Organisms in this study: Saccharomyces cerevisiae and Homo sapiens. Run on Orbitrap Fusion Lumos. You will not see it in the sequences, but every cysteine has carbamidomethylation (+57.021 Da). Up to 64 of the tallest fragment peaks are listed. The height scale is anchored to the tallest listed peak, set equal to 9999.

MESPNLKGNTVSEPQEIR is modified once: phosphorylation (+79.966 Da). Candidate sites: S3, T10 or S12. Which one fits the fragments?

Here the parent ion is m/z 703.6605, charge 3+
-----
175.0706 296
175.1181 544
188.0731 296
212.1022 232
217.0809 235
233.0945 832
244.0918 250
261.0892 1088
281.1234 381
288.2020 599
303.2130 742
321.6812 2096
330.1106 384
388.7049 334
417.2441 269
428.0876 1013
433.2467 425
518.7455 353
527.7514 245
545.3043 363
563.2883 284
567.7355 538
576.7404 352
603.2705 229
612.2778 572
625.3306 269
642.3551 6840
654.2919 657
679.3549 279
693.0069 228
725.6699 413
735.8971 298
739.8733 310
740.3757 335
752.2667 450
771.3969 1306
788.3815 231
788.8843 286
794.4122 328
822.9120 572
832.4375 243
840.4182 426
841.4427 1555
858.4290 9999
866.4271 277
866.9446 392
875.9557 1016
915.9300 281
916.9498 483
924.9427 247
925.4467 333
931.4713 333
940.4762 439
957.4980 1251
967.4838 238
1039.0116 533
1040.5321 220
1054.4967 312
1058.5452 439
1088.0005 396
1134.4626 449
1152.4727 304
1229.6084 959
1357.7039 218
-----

Modified at S3: MES(ph)PNLKGNTVSEPQEIR. b3 at 428.0876, y15 2+ at 841.4427 and y11 at 1229.6084 can be explained by S3 but not by T10. Evidence: y15 2+ at 841.4427, y7 at 858.4290 and y8 at 957.4980. Fits S3. Does not fit S12.

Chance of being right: 99%
Fragment ions: 175.1181 is y1 | 212.1022 is int. PN | 217.0809 is int. SE | 233.0945 is a2 | 261.0892 is b2 | 288.2020 is y2 | 321.6812 is y5 2+ | 330.1106 is b3-H3PO4 | 417.2441 is y3 | 428.0876 is b3 | 527.7514 is b10-H3PO4 2+ | 545.3043 is y4 | 567.7355 is b10-H2O 2+ | 576.7404 is b10 2+ | 625.3306 is y5-NH3 | 642.3551 is y5 | 654.2919 is b6-H3PO4 | 679.3549 is y12 2+ | 735.8971 is y13 2+ | 752.2667 is b6 | 771.3969 is y6 | 832.4375 is y15-H2O 2+ | 840.4182 is y7-H2O | 841.4427 is y15 2+ | 858.4290 is y7 | 875.9557 is y16-H3PO4 2+ | 915.9300 is y16-H2O 2+ | 924.9427 is y16 2+ | 925.4467 is y16 2+ 13C | 940.4762 is y8-NH3 | 957.4980 is y8 | 1040.5321 is y9-H2O | 1054.4967 is b10-H3PO4 | 1058.5452 is y9 | 1134.4626 is b10-H2O | 1152.4727 is b10 | 1229.6084 is y11 | 1357.7039 is y12